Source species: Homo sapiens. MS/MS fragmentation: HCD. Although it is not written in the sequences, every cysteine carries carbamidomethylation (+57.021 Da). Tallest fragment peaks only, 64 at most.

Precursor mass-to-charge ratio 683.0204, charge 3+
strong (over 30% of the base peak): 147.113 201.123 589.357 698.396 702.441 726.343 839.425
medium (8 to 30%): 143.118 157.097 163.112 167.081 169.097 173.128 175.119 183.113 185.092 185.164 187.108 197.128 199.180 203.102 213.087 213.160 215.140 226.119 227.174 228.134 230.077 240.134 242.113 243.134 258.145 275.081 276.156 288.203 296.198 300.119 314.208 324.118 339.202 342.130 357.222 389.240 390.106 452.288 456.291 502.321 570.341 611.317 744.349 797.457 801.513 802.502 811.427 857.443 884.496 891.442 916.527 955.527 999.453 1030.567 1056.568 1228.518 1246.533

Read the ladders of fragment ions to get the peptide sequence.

Precursor m/z 683.0204, charge 3+, neutral mass 2046.039 Da.

y ladder from the C-terminus, baseline water + proton = 19.018:
y1 147.113: +128.095 = K
y2 276.156: +129.043 = E
y3 389.240: +113.084 = L/I
y4 502.321: +113.081 = L/I
y5 589.357: +87.036 = S
y6 702.441: +113.084 = L/I
y7 801.513: +99.072 = V
y8 916.527: +115.014 = D
y9 1030.567: +114.040 = N
Mass difference, last y ion to MH+: 1016.48 = an unresolved gap

The b series goes from the N-terminus, and its starting value is a proton (1.007):
b(n) 744.349: +743.342 = an unresolved gap
b(n) 857.443: +113.094 = L/I
b(n) 1246.533: +389.090 = an unresolved gap

Given the precursor mass, the b ion at 857.443 and the y ion at 1030.567 break bonds that are 160.04 apart: C(+57.02)

Result: [743.342]LCNDVLSLLEK, incomplete where a mass is shown. Read L as L or I.

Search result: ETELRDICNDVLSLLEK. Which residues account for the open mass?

The gap of 743.342 is ETELRD, calculated 743.345.
Whole peptide: calculated 2046.030 Da, measured 2046.039.

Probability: 0.99
Fragment assignments:
y1	147.113
int(LS-CO)	173.128
int(LS-H2O)	183.113
int(VL-CO)	185.164
int(LL-CO)	199.180
int(LS)	201.123
a2	203.102
b2-H2O	213.087
int(VL)	213.160
int(EL-CO)	215.140
int(LL)	227.174
int(ND)	230.077
int(EL)	243.134
y2-H2O	258.145
int(CN)	275.081
y2	276.156
int(LSL-H2O)	296.198
int(LSL)	314.208
b3-H2O	342.130
y3	389.240
int(CND)	390.106
y4	502.321
y5	589.357
b5-H2O	611.317
y6	702.441
b6-H2O	726.343
b6	744.349
y7	801.513
b7-H2O	839.425
b7	857.443
y8	916.527
b8-H2O	999.453
y9	1030.567
b10-H2O	1228.518
b10	1246.533